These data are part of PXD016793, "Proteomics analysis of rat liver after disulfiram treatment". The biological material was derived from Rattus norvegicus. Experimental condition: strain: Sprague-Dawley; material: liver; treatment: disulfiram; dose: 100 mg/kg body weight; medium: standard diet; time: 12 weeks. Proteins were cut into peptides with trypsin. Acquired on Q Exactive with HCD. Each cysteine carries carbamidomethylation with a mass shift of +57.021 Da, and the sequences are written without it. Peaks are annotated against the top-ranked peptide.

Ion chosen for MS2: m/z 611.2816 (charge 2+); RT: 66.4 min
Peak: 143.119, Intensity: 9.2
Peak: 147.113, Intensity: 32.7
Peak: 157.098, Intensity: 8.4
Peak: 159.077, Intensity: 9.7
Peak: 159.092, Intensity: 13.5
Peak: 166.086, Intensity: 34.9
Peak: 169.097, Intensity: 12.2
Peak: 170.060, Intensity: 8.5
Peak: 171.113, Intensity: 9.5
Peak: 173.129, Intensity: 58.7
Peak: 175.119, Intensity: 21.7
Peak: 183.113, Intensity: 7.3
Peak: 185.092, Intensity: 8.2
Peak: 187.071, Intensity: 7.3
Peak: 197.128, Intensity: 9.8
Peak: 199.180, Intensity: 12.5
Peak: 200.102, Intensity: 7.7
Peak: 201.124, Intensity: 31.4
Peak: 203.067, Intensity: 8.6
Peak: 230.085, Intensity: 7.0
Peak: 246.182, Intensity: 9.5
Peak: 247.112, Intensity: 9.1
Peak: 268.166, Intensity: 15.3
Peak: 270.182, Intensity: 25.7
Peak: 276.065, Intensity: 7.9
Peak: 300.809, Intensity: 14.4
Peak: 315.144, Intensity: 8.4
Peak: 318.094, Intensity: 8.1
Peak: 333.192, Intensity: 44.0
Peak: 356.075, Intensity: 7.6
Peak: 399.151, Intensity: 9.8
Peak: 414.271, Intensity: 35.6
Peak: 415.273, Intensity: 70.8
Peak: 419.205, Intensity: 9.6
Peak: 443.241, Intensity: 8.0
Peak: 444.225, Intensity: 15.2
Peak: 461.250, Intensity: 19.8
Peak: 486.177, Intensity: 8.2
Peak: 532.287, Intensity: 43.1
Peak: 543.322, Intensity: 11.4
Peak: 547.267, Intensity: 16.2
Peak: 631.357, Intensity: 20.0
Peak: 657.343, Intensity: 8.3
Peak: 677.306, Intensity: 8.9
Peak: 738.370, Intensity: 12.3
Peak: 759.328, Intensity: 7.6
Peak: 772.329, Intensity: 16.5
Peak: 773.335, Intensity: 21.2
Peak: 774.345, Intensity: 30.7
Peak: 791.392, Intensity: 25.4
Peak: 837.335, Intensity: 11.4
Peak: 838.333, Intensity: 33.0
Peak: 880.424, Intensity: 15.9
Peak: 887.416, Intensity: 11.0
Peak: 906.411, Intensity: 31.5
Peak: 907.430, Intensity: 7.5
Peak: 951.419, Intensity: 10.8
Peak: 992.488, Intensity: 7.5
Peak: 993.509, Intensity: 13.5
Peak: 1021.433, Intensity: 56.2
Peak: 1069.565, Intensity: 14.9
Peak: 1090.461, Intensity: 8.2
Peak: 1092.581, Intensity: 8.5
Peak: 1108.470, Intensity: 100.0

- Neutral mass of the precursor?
  Neutral mass: 1220.549 Da; formula: (m/z − 1.00728) × 2.

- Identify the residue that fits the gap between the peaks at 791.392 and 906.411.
  They sit 115.019 apart, and that matches aspartate (D) (residue mass 115.027).

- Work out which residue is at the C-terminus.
  K, that is, lysine.

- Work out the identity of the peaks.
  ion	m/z
internal VA-CO	143.12
y1	147.11
W immonium	159.09
internal VA	171.11
a2	173.13
b2-H2O	183.11
internal AQ	200.10
b2	201.12
internal SD	203.07
internal DC	276.07
internal QW	315.14
internal SDD	318.09
y2	333.19
y3-H2O	443.24
y3-NH3	444.23
y3	461.25
y4	532.29
y5	631.36
y6	791.39
y7	906.41
y8	1021.43
y9-H2O	1090.46
y9	1108.47

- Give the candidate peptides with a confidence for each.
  {"ISDDCVAQWK": "confident"}

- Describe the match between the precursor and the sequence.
  That is an error of -0.8 ppm, since the calculated m/z is 611.2821.